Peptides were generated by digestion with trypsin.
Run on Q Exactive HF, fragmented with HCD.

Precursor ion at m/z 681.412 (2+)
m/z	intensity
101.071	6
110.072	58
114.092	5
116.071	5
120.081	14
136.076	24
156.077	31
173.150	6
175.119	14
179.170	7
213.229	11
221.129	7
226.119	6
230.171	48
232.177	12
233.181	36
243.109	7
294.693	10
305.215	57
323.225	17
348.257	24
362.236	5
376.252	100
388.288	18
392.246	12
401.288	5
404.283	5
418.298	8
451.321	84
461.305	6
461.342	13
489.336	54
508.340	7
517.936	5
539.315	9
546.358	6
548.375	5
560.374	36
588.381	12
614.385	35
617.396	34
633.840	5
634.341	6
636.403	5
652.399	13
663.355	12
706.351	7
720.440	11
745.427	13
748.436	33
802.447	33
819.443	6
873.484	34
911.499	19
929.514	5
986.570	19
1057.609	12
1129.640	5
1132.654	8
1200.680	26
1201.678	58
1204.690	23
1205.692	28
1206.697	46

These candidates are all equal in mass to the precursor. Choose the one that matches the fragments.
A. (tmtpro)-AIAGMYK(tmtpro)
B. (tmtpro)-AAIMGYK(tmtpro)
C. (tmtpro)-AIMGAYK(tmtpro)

Select A ((tmtpro)-AIAGMYK(tmtpro)).

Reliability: confident
Interpreted peaks:
| m/z | ion |
|---|---|
| 376.252 | b1 |
| 451.321 | y1 |
| 305.215 | whole tag |
| 489.336 | b2 |
| 560.374 | b3 |
| 614.385 | y2 |
| 617.396 | b4 |
| 873.484 | y5 |
| 748.436 | b5 |
| 802.447 | y4 |
| 348.257 | a1 |
| 136.076 | immonium Y |
| 911.499 | b6 |
| 986.570 | y6 |
| 745.427 | y3 |
| 461.342 | a2 |
| 720.440 | a5 |